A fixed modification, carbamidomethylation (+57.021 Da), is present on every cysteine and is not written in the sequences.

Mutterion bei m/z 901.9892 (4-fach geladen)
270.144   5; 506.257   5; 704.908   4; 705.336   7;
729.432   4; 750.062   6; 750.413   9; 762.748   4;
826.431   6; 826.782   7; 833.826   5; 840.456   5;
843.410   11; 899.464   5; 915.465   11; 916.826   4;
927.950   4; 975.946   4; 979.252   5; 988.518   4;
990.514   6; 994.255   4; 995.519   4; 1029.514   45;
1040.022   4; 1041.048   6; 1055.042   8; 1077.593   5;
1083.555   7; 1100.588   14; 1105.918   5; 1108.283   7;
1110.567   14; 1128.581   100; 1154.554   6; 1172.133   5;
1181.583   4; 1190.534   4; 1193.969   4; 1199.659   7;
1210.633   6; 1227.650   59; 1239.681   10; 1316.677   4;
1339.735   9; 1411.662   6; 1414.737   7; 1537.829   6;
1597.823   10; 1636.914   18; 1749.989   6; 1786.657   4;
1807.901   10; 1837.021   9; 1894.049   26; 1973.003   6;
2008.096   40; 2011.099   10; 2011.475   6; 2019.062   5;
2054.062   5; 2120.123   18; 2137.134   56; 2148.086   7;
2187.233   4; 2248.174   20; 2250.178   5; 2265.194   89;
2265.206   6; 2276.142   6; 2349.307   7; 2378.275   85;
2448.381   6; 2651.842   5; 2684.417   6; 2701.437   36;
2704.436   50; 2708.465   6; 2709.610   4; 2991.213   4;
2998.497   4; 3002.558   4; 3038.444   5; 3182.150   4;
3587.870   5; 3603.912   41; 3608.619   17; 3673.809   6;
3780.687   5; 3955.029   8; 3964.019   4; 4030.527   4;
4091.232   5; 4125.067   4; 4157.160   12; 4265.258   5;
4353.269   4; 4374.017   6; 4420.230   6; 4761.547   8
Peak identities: b9-H2O++ = 506.26, y11++ = 704.91, b6 = 705.34, b8 = 915.47, b9 = 1029.51, a10 = 1100.59, b10-H2O = 1110.57, b10 = 1128.58, a11 = 1199.66, b11-NH3 = 1210.63, b11 = 1227.65, y12 = 1537.83, b14 = 1597.82, y13 = 1636.91, y14 = 1749.99, y15 = 1837.02, y16 = 1894.05, y17 = 2008.10, y18-NH3 = 2120.12, y18 = 2137.13, y19-NH3 = 2248.17, y19 = 2265.19, y20 = 2378.28
Leading candidate: SVYAHFPINVVIQENGSLVEIRNFLGEKYIR
ID confidence: good, 90%
Competing matches: none in contention
Mass error: +2.1 ppm
Bonds covered: 14 of 30
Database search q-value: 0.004
Stretches of unproven order: S1-F6, P7-I8, I21-R31

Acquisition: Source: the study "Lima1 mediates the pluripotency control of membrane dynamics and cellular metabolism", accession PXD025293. Sample from Mus musculus. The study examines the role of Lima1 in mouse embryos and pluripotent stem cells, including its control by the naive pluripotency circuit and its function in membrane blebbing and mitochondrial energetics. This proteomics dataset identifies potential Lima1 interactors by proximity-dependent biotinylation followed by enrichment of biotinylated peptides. Sample details: treatment: proximity-dependent biotinylation of Lima1 interactors; extract: anti-biotin antibody enrichment of biotinylated peptides. The enzyme used for digestion was trypsin. The spectra were recorded on timsTOF Pro. The peak lists were processed by MaxQuant, which moves fragments of known charge to their 1+ m/z.